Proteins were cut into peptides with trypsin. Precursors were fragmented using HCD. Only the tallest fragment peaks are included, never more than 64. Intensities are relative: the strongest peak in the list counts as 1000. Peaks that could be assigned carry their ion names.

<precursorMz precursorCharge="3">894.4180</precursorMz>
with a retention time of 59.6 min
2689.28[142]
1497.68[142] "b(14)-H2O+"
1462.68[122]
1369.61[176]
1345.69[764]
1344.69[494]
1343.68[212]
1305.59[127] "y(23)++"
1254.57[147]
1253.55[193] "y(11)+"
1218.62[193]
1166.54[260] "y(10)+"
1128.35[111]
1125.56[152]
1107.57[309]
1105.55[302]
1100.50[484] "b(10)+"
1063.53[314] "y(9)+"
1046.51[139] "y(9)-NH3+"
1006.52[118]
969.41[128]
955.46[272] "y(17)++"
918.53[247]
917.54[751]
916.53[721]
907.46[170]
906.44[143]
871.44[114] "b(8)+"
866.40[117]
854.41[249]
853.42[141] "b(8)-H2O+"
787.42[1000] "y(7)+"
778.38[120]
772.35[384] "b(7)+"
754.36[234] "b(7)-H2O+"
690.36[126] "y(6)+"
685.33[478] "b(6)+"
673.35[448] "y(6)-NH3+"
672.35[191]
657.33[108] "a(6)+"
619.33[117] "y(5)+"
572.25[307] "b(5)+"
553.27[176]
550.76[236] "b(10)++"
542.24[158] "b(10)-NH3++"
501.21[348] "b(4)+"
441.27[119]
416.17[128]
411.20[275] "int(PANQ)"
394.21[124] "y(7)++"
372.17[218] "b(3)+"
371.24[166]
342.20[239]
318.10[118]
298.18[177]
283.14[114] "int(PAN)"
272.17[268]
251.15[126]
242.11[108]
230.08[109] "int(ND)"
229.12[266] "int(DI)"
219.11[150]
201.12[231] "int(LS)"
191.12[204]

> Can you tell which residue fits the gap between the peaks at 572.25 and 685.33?
It works out to 113.08, which fits leucine or isoleucine (L/I) (residue mass 113.08).

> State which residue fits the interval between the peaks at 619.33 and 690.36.
Delta = 71.03; match: alanine (A) (residue mass 71.04).

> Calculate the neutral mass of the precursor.
2680.232 Da [(m/z − 1.00728) × 3].

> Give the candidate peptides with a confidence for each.
AYHEALSVNDITNSCFEPANQMVK, high, 99%

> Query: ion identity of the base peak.
m/z 787.42 = y(7)+; the last 7 residues (PANQMVK), charge 1+.

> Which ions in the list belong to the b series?
b3, b4, b5, b6, b7, b8 and b10.

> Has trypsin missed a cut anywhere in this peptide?
None.